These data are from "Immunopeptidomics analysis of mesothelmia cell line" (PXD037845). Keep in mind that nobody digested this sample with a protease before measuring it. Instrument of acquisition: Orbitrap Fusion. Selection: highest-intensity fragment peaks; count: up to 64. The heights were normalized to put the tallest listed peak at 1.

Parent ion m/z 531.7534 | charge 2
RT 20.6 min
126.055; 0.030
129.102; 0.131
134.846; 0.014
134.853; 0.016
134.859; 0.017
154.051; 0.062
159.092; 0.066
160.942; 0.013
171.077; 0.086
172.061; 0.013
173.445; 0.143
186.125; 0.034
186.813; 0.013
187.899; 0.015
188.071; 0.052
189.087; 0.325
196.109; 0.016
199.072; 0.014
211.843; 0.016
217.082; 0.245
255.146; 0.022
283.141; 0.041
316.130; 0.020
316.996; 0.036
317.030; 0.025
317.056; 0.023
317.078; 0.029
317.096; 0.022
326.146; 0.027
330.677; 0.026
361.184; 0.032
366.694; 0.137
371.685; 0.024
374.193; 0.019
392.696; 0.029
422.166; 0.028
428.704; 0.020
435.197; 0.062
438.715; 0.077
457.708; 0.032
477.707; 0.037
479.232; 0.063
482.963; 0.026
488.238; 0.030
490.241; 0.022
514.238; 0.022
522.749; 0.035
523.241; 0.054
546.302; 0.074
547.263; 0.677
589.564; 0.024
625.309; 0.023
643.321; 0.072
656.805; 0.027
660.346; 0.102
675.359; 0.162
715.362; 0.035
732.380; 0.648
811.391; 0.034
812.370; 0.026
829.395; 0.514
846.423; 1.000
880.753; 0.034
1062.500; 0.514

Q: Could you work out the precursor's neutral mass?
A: First m/z − 1.00728, then × 2: 1061.492 Da.

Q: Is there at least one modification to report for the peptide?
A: No, none.

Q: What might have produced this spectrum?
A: SENGKGREW, almost certain

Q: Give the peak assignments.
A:
159.092: imm W
186.125: int GK
189.087: a2
199.072: b2-H2O
217.082: b2
316.130: y2-H2O
366.694: y6 2+
479.232: y8-H2O 2+
488.238: y8 2+
490.241: y3
522.749: p-H2O 2+
523.241: p-NH3 2+
547.263: y4
675.359: y5
732.380: y6
829.395: y7-NH3
846.423: y7
1062.500: p

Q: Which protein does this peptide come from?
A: Uncharacterized protein KIAA0513 (KIAA0513, O60268), residues 127 to 135.

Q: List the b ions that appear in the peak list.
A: b2.

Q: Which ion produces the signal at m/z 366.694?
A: The ion y6 2+ gives the peak at m/z 366.694; it corresponds to the last 6 residues (GKGREW), charge 2+.